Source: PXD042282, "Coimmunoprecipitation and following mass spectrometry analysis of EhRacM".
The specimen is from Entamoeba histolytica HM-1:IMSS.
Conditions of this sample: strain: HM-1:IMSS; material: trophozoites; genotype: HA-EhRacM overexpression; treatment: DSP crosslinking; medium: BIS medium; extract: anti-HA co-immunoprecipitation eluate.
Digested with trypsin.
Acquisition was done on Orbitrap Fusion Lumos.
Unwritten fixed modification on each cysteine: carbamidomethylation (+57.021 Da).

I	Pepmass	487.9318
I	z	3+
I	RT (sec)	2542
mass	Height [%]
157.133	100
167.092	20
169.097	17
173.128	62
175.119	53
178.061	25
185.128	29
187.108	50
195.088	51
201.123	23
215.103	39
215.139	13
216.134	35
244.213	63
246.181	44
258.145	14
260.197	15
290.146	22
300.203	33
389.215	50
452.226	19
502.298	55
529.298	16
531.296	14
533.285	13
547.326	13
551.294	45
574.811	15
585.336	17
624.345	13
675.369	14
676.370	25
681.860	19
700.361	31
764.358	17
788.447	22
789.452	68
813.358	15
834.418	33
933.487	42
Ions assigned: y2 +VK = 246.181; y8 = 834.418; y9 +V = 933.487; y10++ +K = 531.296; y11++ +S = 574.811; y12++ +V = 624.345; y13++ +D = 681.860; b2 +VD = 215.103; b5 +VSK = 529.298; b11++ = 551.294; a2 = 187.108; TGV internal = 258.145
Call: VDVSKVDTTGVDVK (0.99)
Calculated monoisotopic mass: 1460.7722 Da; Error: +0.9 ppm; Cleavages seen: 8 of 13; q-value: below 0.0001; Precursor neutral mass: 1460.774 Da
Probably co-isolated: GHSIGVM[+15.9949]DM[+15.9949]LVDR, 3+, precursor 487.90. Ions: y1 = 175.119; b2 = 195.088; y2 = 290.146; y3 = 389.215; b5 = 452.226; y4 = 502.298; y6 = 764.358; b8 = 813.358